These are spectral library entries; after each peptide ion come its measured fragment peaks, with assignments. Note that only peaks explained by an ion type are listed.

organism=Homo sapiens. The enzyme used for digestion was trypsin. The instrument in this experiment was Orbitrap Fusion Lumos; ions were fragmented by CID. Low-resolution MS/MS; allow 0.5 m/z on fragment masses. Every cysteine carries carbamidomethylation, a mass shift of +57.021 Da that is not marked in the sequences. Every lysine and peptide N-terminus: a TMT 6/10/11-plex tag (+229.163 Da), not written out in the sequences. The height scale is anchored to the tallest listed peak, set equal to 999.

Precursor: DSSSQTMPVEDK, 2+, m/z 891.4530
345.2 101 b1
376.3 429 y1
432.2 52 b2
491.3 153 a3 or y2
519.2 79 b3
578.3 26 a4
588.3 25 b4-H2O
606.4 73 b4
620.5 142 y3
706.4 52 a5
716.5 64 b5-H2O
734.4 185 b5
798.5 26 y5-H2O
816.5 999 y5
817.4 133 y5 isotope
835.5 265 b6
882.5 251 p-H2O(2+)
947.6 232 y6
966.5 528 b7
967.5 27 b7 isotope
1048.7 184 y7
1063.5 26 b8
1159.7 47 y8-NH3
1162.6 151 b9
1176.7 52 y8
1263.7 101 y9
1291.7 120 b10
1350.8 34 y10
1388.7 41 b11-H2O
1406.7 687 b11
1407.8 28 b11 isotope
1437.8 163 y11
Assignment confidence: near certain

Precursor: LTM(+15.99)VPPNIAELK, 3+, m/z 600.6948
376.3 253 y1
377.3 13 y1 isotope
489.4 129 y2
499.8 28 b7(2+)
556.3 999 b8(2+) or y8(2+)
592.0 212 b9(2+)
618.5 151 y3
619.4 10 y3 isotope
656.5 210 b10(2+)
689.5 134 y4
690.4 194 b4
691.3 23 b4 isotope
713.1 207 b11(2+)
998.6 16 b7
1111.7 15 b8
Assignment confidence: near certain

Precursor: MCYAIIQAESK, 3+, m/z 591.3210
376.4 685 y1
377.3 45 y1 isotope
378.4 83 b4(2+)
396.4 87 y5(2+)
434.8 215 b5(2+)
452.8 89 y6(2+)
463.3 606 y2
464.2 45 y2 isotope
491.4 999 b6(2+)
555.4 222 b7(2+)
574.5 243 y3-H2O
645.5 72 y4-H2O
655.5 544 b9(2+)
663.4 382 y4
664.4 29 y4 isotope
684.4 24 b3
699.0 794 b10(2+)
755.4 173 b4
756.4 23 b4 isotope
773.5 41 y5-H2O
791.6 123 y5
792.7 21 y5 isotope
868.5 795 b5
869.6 98 b5 isotope
981.6 295 b6
982.6 45 b6 isotope
1109.7 79 b7
Assignment confidence: near certain

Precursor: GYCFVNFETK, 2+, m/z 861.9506
287.2 117 b1
376.3 305 y1
422.3 167 a2
450.3 236 b2
477.4 757 y2
582.4 153 a3
588.5 75 y3-H2O
606.5 370 y3
610.4 400 b3
729.4 352 a4
753.5 493 y4
757.5 999 b4
850.5 187 y5-NH3
853.3 754 p-H2O(2+)
867.6 370 y5
966.6 494 y6
970.6 590 b6
1089.6 133 a7
1113.7 468 y7
1117.7 363 b7
1218.7 94 a8
1229.6 55 b8-NH3
1246.7 870 b8
1247.6 94 b8 isotope
1273.7 518 y8
1347.7 323 b9
1436.8 200 y9
Assignment confidence: near certain

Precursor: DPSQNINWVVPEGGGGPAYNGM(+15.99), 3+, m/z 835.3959
593.1 652 b8(2+)
642.6 999 b9(2+)
668.4 47 y6
692.2 807 b10(2+)
725.3 37 y7
771.5 30 b5
782.4 38 y8
884.5 89 b6
885.6 36 b6 isotope
896.4 38 y10
998.5 97 b7
999.6 45 b7 isotope
1104.5 28 y12-H2O
1105.5 91 y12-NH3
1106.5 52 y12-NH3 isotope
1122.5 679 y12
1123.5 559 y12 isotope
1184.7 29 b8
1221.6 90 y13
1222.5 76 y13 isotope
1283.7 30 b9
1382.8 141 b10
Assignment confidence: near certain